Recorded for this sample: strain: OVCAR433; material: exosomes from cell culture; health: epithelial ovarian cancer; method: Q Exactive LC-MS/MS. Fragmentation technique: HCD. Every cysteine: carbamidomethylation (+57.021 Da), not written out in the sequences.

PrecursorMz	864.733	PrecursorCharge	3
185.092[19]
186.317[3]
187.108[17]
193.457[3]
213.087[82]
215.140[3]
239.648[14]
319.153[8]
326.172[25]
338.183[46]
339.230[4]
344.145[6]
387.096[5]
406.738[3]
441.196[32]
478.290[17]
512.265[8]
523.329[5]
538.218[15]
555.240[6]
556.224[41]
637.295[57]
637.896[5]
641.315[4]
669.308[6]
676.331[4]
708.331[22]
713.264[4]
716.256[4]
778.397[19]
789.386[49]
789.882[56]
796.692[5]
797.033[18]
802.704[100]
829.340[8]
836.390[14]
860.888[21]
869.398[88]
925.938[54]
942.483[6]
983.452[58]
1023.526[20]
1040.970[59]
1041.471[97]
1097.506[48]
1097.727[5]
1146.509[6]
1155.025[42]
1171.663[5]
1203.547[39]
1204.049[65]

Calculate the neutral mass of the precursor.
2591.177 Da [(m/z − 1.00728) × 3].

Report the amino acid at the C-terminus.
R (arginine).

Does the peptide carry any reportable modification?
No, nothing to report.

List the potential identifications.
SVPDIDDICPENVDISETDFRR
Conf.: secure

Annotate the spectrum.
m/z 185.092: int PD-CO
m/z 187.108: b_2
m/z 213.087: int PD
m/z 239.648: y_3 2+
m/z 326.172: int PDI
m/z 344.145: int DID
m/z 441.196: int PDID
m/z 478.290: y_3
m/z 512.265: b_5
m/z 555.240: int PENVD
m/z 556.224: int PDIDD
m/z 669.308: int PDIDDI
m/z 676.331: y_11 2+
m/z 789.386: y_13 2+
m/z 789.882: y_13 2+ isotope
m/z 802.704: y_20 3+
m/z 860.888: y_14-NH3 2+
m/z 869.398: y_14 2+
m/z 925.938: y_15 2+
m/z 983.452: y_16 2+
m/z 1023.526: y_8
m/z 1040.970: y_17 2+
m/z 1041.471: y_17 2+ isotope
m/z 1097.506: y_18 2+
m/z 1146.509: y_19-NH3 2+
m/z 1155.025: y_19 2+
m/z 1203.547: y_20 2+
m/z 1204.049: y_20 2+ isotope